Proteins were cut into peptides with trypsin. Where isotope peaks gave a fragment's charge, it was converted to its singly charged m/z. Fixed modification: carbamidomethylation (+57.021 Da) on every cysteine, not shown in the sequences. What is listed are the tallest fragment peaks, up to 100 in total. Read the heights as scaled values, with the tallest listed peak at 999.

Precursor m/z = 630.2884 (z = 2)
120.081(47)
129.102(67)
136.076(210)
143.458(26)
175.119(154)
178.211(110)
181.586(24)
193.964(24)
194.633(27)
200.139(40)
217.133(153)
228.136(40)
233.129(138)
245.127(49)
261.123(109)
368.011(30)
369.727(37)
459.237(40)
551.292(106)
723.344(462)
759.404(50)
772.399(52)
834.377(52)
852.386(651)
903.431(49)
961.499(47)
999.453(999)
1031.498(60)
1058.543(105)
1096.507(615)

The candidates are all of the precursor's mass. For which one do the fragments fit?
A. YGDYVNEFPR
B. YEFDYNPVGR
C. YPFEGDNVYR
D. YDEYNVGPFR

Chosen: C (YPFEGDNVYR).

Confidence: 99%
Peaks accounted for: y8 = 999.45; y7 = 852.39; y9 = 1096.51; y6 = 723.34; immonium Y = 136.08; y1 = 175.12; PF-CO internal = 217.13; a2 = 233.13; b2 = 261.12; y4 = 551.29; y7-H2O = 834.38; PF internal = 245.13; immonium F = 120.08